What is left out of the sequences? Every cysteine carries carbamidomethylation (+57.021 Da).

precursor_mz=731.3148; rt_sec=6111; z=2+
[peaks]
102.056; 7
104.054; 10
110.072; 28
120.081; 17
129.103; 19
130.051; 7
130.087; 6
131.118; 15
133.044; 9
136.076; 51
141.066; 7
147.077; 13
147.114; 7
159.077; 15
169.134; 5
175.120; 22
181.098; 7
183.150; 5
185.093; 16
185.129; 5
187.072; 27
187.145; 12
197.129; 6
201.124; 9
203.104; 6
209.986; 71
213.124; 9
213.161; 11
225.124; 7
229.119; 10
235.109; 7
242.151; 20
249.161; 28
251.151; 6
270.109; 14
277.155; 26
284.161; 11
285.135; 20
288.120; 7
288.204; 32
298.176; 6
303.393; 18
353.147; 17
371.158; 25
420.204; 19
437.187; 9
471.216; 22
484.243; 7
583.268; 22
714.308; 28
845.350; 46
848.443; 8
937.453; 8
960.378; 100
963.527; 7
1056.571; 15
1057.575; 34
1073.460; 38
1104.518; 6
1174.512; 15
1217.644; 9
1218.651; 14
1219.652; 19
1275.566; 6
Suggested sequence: GETTIDMMYGGMR [firm, 99%]
PTMs: none
Precursor mass error: +3.6 ppm
Matched intensity: 45%
Termini: one end was not made by the enzyme
Peak identities:
| m/z | ion |
|---|---|
| 102.056 | immonium E |
| 104.054 | immonium M |
| 136.076 | immonium Y |
| 159.077 | a2 |
| 175.120 | y1 |
| 185.093 | internal-TT-H2O |
| 187.072 | b2 |
| 201.124 | internal-ID-CO |
| 203.104 | internal-TT |
| 229.119 | internal-ID |
| 270.109 | b3-H2O |
| 288.120 | b3 |
| 371.158 | b4-H2O |
| 420.204 | y4 |
| 484.243 | b5-H2O |
| 583.268 | y5 |
| 714.308 | y6 |
| 845.350 | y7 |
| 960.378 | y8 |
| 1073.460 | y9 |
| 1174.512 | y10 |
| 1275.566 | y11 |

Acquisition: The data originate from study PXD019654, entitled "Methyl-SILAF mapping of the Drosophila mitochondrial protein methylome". Taxonomy: Drosophila melanogaster. Enzyme used for proteolysis: trypsin. Fragmentation by HCD.